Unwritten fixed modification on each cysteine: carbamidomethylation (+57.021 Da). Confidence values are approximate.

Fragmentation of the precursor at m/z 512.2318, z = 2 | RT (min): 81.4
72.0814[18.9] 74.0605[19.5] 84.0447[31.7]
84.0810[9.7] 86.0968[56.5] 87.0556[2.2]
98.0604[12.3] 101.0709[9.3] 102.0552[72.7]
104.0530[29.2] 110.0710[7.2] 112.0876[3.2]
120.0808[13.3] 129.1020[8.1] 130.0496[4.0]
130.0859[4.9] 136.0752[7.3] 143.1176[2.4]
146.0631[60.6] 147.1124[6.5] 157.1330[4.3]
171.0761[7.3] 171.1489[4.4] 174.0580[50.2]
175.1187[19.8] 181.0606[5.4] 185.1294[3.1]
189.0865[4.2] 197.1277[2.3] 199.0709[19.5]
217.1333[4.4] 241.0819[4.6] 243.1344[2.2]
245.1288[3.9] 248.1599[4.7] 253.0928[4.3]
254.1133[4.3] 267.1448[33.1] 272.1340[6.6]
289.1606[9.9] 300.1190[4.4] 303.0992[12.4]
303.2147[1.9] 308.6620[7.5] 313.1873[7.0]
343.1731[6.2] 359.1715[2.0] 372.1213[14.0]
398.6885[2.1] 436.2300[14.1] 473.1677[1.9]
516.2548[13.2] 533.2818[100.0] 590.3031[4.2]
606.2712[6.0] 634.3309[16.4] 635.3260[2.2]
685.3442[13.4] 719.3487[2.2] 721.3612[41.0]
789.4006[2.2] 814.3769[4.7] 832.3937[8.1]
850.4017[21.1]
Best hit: [Acetyl]-MESTPFNR
Confidence in the match: confident
Calculated monoisotopic mass: 1022.4491 Da | Precursor error: -0.1 ppm | Explained intensity: 70% | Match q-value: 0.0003 | Order taken from the database: none
Ions assigned: 74.0605 is immonium T | 84.0447 is immonium E-H2O | 87.0556 is immonium N | 102.0552 is immonium E | 104.0530 is immonium M | 112.0876 is immonium R-NH3 | 120.0808 is immonium F | 146.0631 is a1 | 171.0761 is ST-H2O internal | 174.0580 is b1 | 175.1187 is y1 | 189.0865 is ST internal | 217.1333 is PF-CO internal | 245.1288 is PF internal | 267.1448 is y4^2+ | 272.1340 is y2-NH3 | 289.1606 is y2 | 303.0992 is b2 | 308.6620 is y5-H2O^2+ | 359.1715 is PFN internal | 372.1213 is b3-H2O | 436.2300 is y3 | 473.1677 is b4-H2O | 516.2548 is y4-NH3 | 533.2818 is y4 | 634.3309 is y5 | 721.3612 is y6 | 832.3937 is y7-H2O | 850.4017 is y7

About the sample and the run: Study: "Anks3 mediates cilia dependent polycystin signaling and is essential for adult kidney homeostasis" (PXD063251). Taxonomy: Mus musculus. Sample conditions: strain: Pkd1 flox/flox; Pax8rtTA; TetOCre; material: primary kidney cell culture; extract: anti-Anks3 immunoprecipitate, 75 kDa gel band. The protease here was trypsin. Spectra from Q Exactive Plus.